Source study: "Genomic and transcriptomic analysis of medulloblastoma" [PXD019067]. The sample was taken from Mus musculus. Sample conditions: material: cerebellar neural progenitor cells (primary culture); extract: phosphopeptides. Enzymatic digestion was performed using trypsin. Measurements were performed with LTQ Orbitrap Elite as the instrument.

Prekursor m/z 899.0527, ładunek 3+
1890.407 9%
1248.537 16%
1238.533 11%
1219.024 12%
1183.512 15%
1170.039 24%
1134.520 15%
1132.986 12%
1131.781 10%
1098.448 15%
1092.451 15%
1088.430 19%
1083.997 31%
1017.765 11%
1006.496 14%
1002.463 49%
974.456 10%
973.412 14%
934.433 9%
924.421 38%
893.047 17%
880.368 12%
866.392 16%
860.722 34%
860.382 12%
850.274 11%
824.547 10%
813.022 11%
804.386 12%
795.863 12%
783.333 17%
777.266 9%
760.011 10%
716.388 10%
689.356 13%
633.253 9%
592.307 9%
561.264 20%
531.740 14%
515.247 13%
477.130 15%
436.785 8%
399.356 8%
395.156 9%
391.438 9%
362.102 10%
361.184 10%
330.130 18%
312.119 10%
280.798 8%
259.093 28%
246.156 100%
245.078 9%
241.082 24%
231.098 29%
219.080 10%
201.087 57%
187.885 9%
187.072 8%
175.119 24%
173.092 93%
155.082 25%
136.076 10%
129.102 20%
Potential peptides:
#1 EEATYGVWAERDS[Phospho]DEERPSFGGK 0.90
Mods: phosphorylation on S13
Elemental formula: C112H164N31O45P
Calculated monoisotopic mass: 2694.1235 Da
Bond coverage: 8 of 22
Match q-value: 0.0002
Protein: Tuftelin-interacting protein 11 (Tfip11, Q9ERA6)
Location: 48-70
Organism: Mus musculus
Assignments: 592.307 y6, 1006.496 y9, 561.264 y10 2+, 880.368 y15 2+, 973.412 y16 2+, 1132.986 y19 2+, 1183.512 y20 2+, 1219.024 y21 2+, 813.022 y21 3+, 259.093 b2, 330.130 b3, 129.102 y1-H2O, 795.863 y14-H3PO4 2+, 924.421 y16-H3PO4 2+, 1002.463 y18-H3PO4 2+, 1083.997 y19-H3PO4 2+, 1134.520 y20-H3PO4 2+, 1170.039 y21-H3PO4 2+, 241.082 b2-H2O, 312.119 b3-H2O, 633.253 b6-H2O, 231.098 a2, 866.392 parent-H3PO4 3+, 893.047 parent-H2O 3+, 136.076 immonium Y